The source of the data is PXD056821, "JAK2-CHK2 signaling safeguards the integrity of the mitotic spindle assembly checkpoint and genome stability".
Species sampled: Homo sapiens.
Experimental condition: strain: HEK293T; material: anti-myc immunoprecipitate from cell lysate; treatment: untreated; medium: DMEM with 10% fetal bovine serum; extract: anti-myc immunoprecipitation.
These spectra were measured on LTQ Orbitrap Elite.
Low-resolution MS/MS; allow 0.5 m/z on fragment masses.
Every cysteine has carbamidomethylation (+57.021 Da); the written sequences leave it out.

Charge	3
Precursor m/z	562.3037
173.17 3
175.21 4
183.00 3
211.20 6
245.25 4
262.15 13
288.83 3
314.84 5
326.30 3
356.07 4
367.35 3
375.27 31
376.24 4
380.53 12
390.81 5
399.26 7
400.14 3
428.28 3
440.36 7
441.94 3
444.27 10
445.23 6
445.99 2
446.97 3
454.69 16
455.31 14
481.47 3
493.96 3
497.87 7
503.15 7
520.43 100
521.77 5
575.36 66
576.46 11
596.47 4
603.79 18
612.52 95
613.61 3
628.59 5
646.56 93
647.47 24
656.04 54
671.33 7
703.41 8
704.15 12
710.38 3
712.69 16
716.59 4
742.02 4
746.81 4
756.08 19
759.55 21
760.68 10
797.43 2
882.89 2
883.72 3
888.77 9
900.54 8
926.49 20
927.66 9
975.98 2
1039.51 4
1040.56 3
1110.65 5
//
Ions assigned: 175.21 [y1]; 245.25 [y2-NH3]; 262.15 [y2]; 367.35 [b3]; 375.27 [y3]; 376.24 [y3 isotope]; 380.53 [y7++]; 399.26 [b7++]; 444.27 [y4-H2O]; 454.69 [b8-H2O++]; 481.47 [b4]; 520.43 [b9++]; 575.36 [y5]; 576.46 [y5 isotope]; 596.47 [b5]; 603.79 [b11-H2O++ or b11-NH3++]; 612.52 [b11++]; 646.56 [y6]; 647.47 [y6 isotope]; 656.04 [b12++]; 703.41 [b13-H2O++]; 710.38 [b6]; 712.69 [b13++]; 716.59 [y13++]; 756.08 [b14++ or y14-H2O++]; 759.55 [y7]; 760.68 [y7 isotope]; 797.43 [b7]; 926.49 [b8]; 927.66 [b8 isotope]; 1039.51 [b9]; 1110.65 [b10]
Assignment: RPLNN[+0.9840]NSEIALSLSR
Confidence: 60%
Competing matches: RPLN[+0.9840]NNSEIALSLSR (prob. 20%); RPLNNN[+0.9840]SEIALSLSR (prob. 15%)
Protein's organism: Homo sapiens | Observed mass: 1683.889 Da